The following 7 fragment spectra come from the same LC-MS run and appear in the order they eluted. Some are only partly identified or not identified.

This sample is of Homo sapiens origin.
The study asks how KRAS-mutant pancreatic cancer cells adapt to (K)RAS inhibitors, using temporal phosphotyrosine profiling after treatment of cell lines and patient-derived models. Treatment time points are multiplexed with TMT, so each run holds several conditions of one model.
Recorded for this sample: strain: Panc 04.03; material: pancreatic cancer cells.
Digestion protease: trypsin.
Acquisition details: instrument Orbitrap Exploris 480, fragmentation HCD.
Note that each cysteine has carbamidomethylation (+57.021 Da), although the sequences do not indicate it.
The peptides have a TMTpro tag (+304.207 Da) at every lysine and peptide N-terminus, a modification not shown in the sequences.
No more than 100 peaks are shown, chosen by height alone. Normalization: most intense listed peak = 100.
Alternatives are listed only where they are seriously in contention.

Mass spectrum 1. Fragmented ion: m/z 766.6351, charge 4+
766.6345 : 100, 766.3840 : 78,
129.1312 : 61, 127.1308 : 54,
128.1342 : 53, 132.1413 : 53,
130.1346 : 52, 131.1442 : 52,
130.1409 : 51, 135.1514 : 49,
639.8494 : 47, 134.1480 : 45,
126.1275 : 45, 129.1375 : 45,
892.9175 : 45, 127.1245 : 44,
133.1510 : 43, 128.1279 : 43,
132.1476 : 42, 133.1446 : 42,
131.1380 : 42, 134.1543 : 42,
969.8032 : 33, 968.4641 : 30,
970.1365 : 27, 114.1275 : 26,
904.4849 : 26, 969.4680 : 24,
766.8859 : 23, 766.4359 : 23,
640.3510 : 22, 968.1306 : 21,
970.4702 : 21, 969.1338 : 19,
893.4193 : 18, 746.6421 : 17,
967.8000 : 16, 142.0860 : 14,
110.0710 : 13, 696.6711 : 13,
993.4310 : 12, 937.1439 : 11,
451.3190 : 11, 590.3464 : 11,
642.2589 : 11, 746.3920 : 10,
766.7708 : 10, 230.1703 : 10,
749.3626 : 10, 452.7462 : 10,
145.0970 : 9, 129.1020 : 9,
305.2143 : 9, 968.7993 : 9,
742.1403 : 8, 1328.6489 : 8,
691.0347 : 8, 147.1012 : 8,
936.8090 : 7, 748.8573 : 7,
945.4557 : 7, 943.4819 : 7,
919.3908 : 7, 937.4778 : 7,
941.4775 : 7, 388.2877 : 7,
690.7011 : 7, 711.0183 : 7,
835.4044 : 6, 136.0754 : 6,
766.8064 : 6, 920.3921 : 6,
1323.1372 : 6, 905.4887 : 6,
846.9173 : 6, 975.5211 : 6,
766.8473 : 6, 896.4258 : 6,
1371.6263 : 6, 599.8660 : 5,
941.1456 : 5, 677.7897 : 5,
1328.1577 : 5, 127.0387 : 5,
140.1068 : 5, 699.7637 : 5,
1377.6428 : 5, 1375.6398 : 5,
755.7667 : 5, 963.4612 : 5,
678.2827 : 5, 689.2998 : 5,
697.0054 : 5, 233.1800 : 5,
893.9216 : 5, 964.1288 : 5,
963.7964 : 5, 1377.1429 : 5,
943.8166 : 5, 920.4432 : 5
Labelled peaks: y1 +K 451.3190; y4 +PLY[Phospho] 904.4849; y4++ 452.7462; y5 +A 975.5211; y7++ +FR 639.8494; y11+++ 690.7011; y16+++ 896.4258; b4 749.3626; b6 +ED 993.4310; b9++ +KED 835.4044; b10++ +D 892.9175; b12+++ +FR 696.6711; p++++ 766.3840; immonium Y 136.0754; tag ion 305.2143; reporter 126.1275; reporter 127.1245; reporter 127.1308; reporter 128.1279; reporter 128.1342; reporter 129.1312; reporter 129.1375; reporter 130.1346; reporter 130.1409; reporter 131.1380; reporter 131.1442; reporter 132.1413; reporter 132.1476; reporter 133.1446; reporter 133.1510; reporter 134.1480; reporter 134.1543; reporter 135.1514; y7++ isotope 640.3510; y11+++ isotope 691.0347; b12+++ isotope 697.0054; p++++ isotope 766.6345; b10++ isotope 893.4193; b10++ 2nd isotope 893.9216; y4 isotope 905.4887
Sequences that fit:
1) AEEDEDKEDDFRAPLY[Phospho]K isolated at M+1	firm, 99%
PTMs: phosphorylation on Y16; Protein match: Palmitoyltransferase ZDHHC5 (ZDHHC5, Q9C0B5); Order not fixed by the main ion series: E2-D4, E5-D6, K7-D9, F11-R12, P14-Y16

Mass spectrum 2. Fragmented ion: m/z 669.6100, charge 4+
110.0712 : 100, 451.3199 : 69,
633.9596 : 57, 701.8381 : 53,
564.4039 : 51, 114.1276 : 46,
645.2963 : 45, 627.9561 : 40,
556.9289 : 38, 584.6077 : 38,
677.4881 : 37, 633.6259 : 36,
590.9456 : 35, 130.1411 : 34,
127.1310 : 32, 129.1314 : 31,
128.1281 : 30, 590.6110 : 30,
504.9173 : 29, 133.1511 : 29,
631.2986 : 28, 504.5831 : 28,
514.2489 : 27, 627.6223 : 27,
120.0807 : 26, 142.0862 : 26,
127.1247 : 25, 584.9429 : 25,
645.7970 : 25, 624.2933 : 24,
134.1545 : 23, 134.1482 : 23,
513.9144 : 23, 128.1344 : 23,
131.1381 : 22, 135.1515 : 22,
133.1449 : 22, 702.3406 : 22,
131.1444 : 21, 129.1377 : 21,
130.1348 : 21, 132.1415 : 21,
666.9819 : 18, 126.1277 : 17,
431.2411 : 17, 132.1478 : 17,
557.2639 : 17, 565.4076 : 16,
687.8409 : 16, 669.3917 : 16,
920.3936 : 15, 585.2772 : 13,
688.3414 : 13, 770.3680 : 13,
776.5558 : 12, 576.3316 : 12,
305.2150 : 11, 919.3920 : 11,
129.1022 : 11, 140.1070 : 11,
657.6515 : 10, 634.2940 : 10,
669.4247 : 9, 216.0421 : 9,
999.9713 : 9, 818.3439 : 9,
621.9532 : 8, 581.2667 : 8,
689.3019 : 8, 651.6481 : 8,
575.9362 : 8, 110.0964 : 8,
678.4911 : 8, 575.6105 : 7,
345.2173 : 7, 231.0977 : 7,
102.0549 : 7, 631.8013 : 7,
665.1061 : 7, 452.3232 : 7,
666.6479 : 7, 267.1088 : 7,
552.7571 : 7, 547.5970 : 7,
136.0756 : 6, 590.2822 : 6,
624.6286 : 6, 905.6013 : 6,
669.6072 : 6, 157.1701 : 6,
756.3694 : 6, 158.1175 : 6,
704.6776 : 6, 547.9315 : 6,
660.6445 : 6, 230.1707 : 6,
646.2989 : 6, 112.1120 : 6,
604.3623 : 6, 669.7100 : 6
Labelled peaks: y1 +K 451.3199; y2 +L 564.4039; y3 +L 677.4881; y4 +V 776.5558; y5 +E 905.6013; b3++ +REV 345.2173; b5++ +GD 431.2411; b6++ +Y[Phospho] 552.7571; b7++ +G 581.2667; b8++ +Q 645.2963; b9++ +L 701.8381; b10++ +H 770.3680; b10+++ 513.9144; b11+++ +E 556.9289; b12+++ +T 590.6110; b13+++ +E 633.6259; b14+++ +V 666.6479; p-NH3++++ 665.1061; int. ET 231.0977; int. HE 267.1088; immonium E 102.0549; immonium H 110.0712; immonium Y 136.0756; immonium Y(ph) 216.0421; tag ion 305.2150; reporter 126.1277; reporter 127.1247; reporter 127.1310; reporter 128.1281; reporter 128.1344; reporter 129.1314; reporter 129.1377; reporter 130.1348; reporter 130.1411; reporter 131.1381; reporter 131.1444; reporter 132.1415; reporter 132.1478; reporter 133.1449; reporter 133.1511; reporter 134.1482; reporter 134.1545; reporter 135.1515; y1 isotope 452.3232; b10+++ isotope 514.2489; b11+++ isotope 557.2639; y2 isotope 565.4076; b12+++ isotope 590.9456; b13+++ isotope 633.9596; b13+++ 2nd isotope 634.2940; b8++ isotope 645.7970; b8++ 2nd isotope 646.2989; b14+++ isotope 666.9819; y3 isotope 678.4911; b9++ isotope 702.3406
Sequences that fit:
1) REVGDY[Phospho]GQLHETEVLLK isolated at M+1	firm, 99%
PTMs: phosphorylation on Y6; Protein match: Tyrosine-protein kinase JAK2 (JAK2, O60674); Order not fixed by the main ion series: R1-V3, G4-D5

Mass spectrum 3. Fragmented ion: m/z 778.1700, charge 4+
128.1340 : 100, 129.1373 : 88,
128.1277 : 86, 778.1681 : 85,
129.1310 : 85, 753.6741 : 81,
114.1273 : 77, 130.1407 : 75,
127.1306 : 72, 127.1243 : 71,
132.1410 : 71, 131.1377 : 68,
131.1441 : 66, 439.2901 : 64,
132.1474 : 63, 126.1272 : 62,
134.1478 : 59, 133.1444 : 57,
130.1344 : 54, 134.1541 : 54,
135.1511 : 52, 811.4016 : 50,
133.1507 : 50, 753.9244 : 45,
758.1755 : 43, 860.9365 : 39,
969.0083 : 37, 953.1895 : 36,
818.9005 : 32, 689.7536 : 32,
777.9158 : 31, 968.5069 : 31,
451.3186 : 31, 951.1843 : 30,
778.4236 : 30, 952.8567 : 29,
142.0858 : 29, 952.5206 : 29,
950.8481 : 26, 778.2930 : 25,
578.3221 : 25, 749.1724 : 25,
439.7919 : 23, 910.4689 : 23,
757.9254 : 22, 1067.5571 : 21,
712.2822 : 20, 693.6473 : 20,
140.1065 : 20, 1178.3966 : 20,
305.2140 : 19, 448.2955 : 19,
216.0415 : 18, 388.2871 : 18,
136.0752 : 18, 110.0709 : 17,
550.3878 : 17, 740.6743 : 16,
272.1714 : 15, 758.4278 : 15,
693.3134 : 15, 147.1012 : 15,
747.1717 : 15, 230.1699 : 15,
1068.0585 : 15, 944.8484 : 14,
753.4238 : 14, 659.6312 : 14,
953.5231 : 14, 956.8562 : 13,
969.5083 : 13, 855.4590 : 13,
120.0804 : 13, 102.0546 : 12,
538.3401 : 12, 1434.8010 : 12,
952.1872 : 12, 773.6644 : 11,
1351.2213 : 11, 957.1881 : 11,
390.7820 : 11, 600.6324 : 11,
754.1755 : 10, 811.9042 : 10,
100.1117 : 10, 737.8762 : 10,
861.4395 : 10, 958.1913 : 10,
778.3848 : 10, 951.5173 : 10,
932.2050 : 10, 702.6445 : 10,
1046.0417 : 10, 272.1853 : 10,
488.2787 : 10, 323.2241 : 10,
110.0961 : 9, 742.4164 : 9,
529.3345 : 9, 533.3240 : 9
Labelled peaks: y1 +K 451.3186; y9 1434.8010; y12++ +SST 855.4590; y14++ +PE 968.5069; y16++ +PT 1067.5571; b3++ +AKS[Phospho] 488.2787; b3-H3PO4++ 439.2901; b5-H3PO4++ 538.3401; b5-H2O++ 578.3221; b14-H3PO4++ 1046.0417; p-H3PO4++++ 753.4238; p-NH3++++ 773.6644; p++++ 777.9158; immonium E 102.0546; immonium Y 136.0752; immonium Y(ph) 216.0415; tag ion 305.2140; reporter 126.1272; reporter 127.1243; reporter 127.1306; reporter 128.1277; reporter 128.1340; reporter 129.1310; reporter 129.1373; reporter 130.1344; reporter 130.1407; reporter 131.1377; reporter 131.1441; reporter 132.1410; reporter 132.1474; reporter 133.1444; reporter 133.1507; reporter 134.1478; reporter 134.1541; reporter 135.1511; b3-H3PO4++ isotope 439.7919; p-H3PO4++++ isotope 753.6741; p-H3PO4++++ 2nd isotope 753.9244; p-H3PO4++++ 3rd isotope 754.1755; p++++ isotope 778.1681; p++++ 2nd isotope 778.4236; y14++ isotope 969.0083; y14++ 2nd isotope 969.5083; y16++ isotope 1068.0585
Sequences that fit:
1) AKS[Phospho]PTPESSTIASY[Phospho]VTLRK isolated at M+1	fair, 75%

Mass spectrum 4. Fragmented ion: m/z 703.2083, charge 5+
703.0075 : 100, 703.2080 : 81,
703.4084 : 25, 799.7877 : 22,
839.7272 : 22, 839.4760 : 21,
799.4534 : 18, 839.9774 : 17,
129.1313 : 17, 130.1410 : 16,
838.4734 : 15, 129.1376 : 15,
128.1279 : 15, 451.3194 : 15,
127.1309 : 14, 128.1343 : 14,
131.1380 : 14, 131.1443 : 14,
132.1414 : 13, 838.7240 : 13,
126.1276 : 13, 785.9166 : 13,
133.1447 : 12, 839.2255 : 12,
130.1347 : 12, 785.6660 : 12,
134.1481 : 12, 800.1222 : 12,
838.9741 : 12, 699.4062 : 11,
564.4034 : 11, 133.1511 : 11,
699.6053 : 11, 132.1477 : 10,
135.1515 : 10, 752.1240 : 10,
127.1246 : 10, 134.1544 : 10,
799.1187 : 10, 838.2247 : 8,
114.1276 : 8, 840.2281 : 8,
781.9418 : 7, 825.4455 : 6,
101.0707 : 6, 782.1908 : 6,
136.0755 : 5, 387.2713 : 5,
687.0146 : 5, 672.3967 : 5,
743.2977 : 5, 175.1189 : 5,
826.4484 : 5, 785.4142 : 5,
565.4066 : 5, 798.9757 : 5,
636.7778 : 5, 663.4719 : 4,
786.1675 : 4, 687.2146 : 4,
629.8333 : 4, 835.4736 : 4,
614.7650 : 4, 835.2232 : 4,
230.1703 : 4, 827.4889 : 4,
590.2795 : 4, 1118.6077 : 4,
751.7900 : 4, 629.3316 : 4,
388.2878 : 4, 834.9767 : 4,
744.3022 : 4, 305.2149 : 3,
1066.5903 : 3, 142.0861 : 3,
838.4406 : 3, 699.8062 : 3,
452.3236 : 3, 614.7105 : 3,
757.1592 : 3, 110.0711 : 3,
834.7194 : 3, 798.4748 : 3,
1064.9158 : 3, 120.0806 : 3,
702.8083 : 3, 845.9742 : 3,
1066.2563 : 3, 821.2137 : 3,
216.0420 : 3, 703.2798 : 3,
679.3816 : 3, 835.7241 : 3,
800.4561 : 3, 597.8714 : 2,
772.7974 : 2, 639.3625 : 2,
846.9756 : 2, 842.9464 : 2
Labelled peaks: none
Sequences that fit: unknown

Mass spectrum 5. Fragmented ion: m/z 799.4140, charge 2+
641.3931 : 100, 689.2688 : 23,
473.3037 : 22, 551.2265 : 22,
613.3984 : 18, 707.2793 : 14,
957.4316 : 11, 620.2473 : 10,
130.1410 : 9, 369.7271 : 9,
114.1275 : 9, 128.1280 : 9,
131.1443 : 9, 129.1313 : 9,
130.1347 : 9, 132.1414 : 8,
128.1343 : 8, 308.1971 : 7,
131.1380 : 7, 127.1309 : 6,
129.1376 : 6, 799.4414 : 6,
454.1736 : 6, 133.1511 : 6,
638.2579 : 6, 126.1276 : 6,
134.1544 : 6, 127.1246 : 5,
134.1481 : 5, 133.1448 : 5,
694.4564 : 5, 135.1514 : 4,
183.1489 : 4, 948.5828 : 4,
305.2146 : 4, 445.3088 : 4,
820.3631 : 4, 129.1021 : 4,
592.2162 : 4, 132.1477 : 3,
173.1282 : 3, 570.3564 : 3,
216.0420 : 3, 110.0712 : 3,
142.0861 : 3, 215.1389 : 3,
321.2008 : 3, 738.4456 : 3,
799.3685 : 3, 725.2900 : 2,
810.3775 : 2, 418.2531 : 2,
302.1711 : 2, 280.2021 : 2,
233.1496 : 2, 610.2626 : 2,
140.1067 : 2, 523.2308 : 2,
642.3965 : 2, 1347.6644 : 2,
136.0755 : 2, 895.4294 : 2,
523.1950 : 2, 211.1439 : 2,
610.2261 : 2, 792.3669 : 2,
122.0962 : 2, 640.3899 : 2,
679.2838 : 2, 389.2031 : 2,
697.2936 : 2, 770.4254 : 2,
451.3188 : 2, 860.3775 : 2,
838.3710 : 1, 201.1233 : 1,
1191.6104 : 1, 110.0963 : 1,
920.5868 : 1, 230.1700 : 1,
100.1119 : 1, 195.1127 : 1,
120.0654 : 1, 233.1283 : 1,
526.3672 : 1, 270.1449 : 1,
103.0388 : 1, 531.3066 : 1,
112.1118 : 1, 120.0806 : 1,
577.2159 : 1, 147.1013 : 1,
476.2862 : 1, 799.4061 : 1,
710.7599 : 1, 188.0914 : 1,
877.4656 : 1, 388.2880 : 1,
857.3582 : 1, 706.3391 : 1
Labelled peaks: y1 +T 120.0654; y2 +L 233.1496; y7 860.3775; y8 +P 957.4316; b2 +PA 473.3037; b3 +P 570.3564; b4 +A 641.3931; b5 +P 738.4456; b7 +PL 948.5828; b8 +Y[Phospho] 1191.6104; y2-H2O 215.1389; y3-H2O 302.1711; y4-H2O 389.2031; b10-H2O 1347.6644; a2 445.3088; a4 613.3984; a7 920.5868; int. SL-CO 173.1282; int. PL-CO 183.1489; int. PP 195.1127; int. SL 201.1233; int. PL 211.1439; int. PPL 308.1971; int. PLY[Phospho] 454.1736; int. PAPPL 476.2862; int. PPLY[Phospho] 551.2265; int. PPLY[Phospho]S 638.2579; int. PPLY[Phospho]SS 725.2900; immonium Y 136.0755; immonium Y(ph) 216.0420; tag ion 305.2146; reporter 126.1276; reporter 127.1246; reporter 127.1309; reporter 128.1280; reporter 128.1343; reporter 129.1313; reporter 129.1376; reporter 130.1347; reporter 130.1410; reporter 131.1380; reporter 131.1443; reporter 132.1414; reporter 132.1477; reporter 133.1448; reporter 133.1511; reporter 134.1481; reporter 134.1544; reporter 135.1514; b4 isotope 642.3965
Sequences that fit:
1) PAPAPPLY[Phospho]SSLT	firm, 99%
PTMs: phosphorylation on Y8; Protein match: Disintegrin and metalloproteinase domain-containing protein 9 (ADAM9, Q13443); Order not fixed by the main ion series: P1-A2, P6-L7

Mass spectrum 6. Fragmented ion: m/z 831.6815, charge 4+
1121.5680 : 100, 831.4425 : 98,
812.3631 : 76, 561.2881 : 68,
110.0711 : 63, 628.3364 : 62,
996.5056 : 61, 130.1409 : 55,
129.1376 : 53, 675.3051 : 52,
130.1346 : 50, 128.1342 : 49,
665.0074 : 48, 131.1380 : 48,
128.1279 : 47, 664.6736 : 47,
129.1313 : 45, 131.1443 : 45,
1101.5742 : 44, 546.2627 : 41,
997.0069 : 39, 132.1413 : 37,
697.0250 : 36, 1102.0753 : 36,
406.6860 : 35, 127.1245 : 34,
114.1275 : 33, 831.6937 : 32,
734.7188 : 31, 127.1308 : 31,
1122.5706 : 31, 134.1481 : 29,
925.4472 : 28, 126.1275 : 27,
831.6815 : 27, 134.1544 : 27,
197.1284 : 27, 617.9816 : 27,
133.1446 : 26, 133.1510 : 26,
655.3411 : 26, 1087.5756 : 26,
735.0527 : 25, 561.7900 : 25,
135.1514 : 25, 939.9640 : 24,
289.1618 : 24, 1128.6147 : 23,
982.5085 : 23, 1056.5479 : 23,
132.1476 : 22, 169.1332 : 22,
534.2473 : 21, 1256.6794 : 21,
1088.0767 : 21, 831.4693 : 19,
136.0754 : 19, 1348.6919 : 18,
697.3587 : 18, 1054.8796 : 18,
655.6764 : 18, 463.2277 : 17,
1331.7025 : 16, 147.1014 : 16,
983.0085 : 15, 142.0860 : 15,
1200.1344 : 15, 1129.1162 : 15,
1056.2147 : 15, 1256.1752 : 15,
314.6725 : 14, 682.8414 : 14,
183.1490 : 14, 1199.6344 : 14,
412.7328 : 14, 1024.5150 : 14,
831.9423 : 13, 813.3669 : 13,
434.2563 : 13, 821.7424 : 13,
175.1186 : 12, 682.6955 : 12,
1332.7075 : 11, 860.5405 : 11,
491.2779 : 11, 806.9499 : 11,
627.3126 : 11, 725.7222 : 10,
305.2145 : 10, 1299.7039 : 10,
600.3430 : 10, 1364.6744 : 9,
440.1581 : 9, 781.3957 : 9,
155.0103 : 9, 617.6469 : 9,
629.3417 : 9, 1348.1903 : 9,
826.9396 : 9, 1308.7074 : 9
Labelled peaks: y1 +R 175.1186; y2 +N 289.1618; y5 +GAE 546.2627; y6 +E 675.3051; y7 +H 812.3631; y7++ 406.6860; y8 +L 925.4472; y8++ 463.2277; y9 +V 1024.5150; y10 +P 1121.5680; y10++ 561.2881; y12 +PI 1331.7025; y20++ 1128.6147; y23++ +PVY[Phospho] 1348.1903; b1 +E 434.2563; b2 +G 491.2779; b3 +H 628.3364; b3++ 314.6725; b5++ +PV 412.7328; b6++ +Y[Phospho] 534.2473; b10++ 781.3957; b13++ +PGY 939.9640; b14++ +I 996.5056; b14+++ 664.6736; b15+++ +P 697.0250; b16++ +I 1101.5742; b16+++ 734.7188; b18++ +PV 1199.6344; b19++ +L 1256.1752; a3 600.3430; int. PV-CO 169.1332; int. PV 197.1284; int. PVY[Phospho] 440.1581; immonium H 110.0711; immonium Y 136.0754; tag ion 305.2145; reporter 126.1275; reporter 127.1245; reporter 127.1308; reporter 128.1279; reporter 128.1342; reporter 129.1313; reporter 129.1376; reporter 130.1346; reporter 130.1409; reporter 131.1380; reporter 131.1443; reporter 132.1413; reporter 132.1476; reporter 133.1446; reporter 133.1510; reporter 134.1481; reporter 134.1544; reporter 135.1514; y10++ isotope 561.7900; b3 isotope 629.3417; b14+++ isotope 665.0074; b15+++ isotope 697.3587; b16+++ isotope 735.0527; y7 isotope 813.3669; b14++ isotope 997.0069; b16++ isotope 1102.0753; y10 isotope 1122.5706; y20++ isotope 1129.1162; b18++ isotope 1200.1344; b19++ isotope 1256.6794; y12 isotope 1332.7075; y23++ isotope 1348.6919
Sequences that fit:
1) EGHPVY[Phospho]PQLRPGYIPIPVLHEGAENR isolated at M+1	firm, 99%
PTMs: phosphorylation on Y6; Protein match: BAG family molecular chaperone regulator 3 (BAG3, O95817); Order not fixed by the main ion series: P4-V5, P7-R10, P11-Y13, G22-E24

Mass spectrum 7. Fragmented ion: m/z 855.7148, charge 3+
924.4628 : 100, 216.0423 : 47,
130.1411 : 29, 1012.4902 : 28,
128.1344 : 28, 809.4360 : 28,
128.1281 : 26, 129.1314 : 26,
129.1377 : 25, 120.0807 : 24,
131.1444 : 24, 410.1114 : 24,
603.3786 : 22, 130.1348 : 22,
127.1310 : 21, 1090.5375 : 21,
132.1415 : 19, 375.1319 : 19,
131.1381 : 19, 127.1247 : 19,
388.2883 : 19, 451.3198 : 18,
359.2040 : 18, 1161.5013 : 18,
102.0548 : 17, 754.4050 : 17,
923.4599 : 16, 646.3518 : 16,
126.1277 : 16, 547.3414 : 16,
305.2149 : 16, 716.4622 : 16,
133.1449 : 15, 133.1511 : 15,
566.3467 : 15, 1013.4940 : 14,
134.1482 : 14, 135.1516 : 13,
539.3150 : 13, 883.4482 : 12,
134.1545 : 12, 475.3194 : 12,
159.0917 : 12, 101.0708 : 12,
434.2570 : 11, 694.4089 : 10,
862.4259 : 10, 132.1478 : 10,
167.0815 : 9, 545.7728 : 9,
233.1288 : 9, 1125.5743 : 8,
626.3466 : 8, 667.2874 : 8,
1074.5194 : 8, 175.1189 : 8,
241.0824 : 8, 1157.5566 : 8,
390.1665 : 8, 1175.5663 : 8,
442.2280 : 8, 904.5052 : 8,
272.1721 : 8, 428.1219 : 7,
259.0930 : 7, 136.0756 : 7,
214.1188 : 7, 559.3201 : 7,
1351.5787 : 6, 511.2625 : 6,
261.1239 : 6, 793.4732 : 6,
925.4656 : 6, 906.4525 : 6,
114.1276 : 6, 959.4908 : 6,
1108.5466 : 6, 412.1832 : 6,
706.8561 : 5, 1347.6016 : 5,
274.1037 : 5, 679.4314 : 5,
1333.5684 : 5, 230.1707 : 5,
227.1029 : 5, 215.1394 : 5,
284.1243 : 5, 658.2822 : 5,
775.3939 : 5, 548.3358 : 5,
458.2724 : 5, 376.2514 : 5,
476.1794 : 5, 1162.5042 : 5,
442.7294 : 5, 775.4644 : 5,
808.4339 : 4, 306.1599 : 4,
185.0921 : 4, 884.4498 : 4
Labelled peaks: y2 +LY[Phospho] 375.1319; y3 +T 476.1794; b1 +A 376.2514; b2 +Y 539.3150; b3 +S 626.3466; b4 +Q 754.4050; b5 +E 883.4482; b6 +E 1012.4902; b7 +I 1125.5743; b7-NH3 1108.5466; immonium Q 101.0708; immonium E 102.0548; immonium F 120.0807; immonium Y 136.0756; immonium Y(ph) 216.0423; tag ion 305.2149; reporter 126.1277; reporter 127.1247; reporter 127.1310; reporter 128.1281; reporter 128.1344; reporter 129.1314; reporter 129.1377; reporter 130.1348; reporter 130.1411; reporter 131.1381; reporter 131.1444; reporter 132.1415; reporter 132.1478; reporter 133.1449; reporter 133.1511; reporter 134.1482; reporter 134.1545; reporter 135.1516; b5 isotope 884.4498; b6 isotope 1013.4940
Sequences that fit:
1) AYSQEEITQGFEETGDTLY[Phospho]	firm, 99%
PTMs: phosphorylation on Y19; Protein match: Retinoic acid-induced protein 3 (GPRC5A, Q8NFJ5); Order not fixed by the main ion series: T8-D16, L18-Y19